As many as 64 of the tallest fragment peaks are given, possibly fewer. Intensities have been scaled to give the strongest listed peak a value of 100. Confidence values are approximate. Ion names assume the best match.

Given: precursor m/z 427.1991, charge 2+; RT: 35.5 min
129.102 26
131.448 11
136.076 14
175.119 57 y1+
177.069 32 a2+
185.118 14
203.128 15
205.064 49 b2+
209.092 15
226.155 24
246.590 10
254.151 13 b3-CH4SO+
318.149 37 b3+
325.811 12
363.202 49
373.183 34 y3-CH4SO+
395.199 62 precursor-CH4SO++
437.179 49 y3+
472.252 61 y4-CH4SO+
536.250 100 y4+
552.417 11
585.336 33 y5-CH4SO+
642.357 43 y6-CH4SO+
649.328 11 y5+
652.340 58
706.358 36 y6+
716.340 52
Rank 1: M[Oxidation]GLVM[Oxidation]DR (confident, 99%)
Molecular formula: C33H60N10O12S2
Share of listed intensity explained: 67%
From protein: Heterogeneous nuclear ribonucleoprotein M (HNRNPM, P52272)
Residues: 437-443
Species: Homo sapiens
Measured neutral mass: 852.384 Da

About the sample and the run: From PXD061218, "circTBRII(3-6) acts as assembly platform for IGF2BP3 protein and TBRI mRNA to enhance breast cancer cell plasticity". Organism of origin: Homo sapiens. Experimental condition: strain: MDA-MB-231; material: cell lysate; extract: RNA pull-down with biotinylated antisense probe, on-bead tryptic digest. The enzyme used for digestion was trypsin. Fragmentation by HCD; spectra measured on Orbitrap Exploris 480.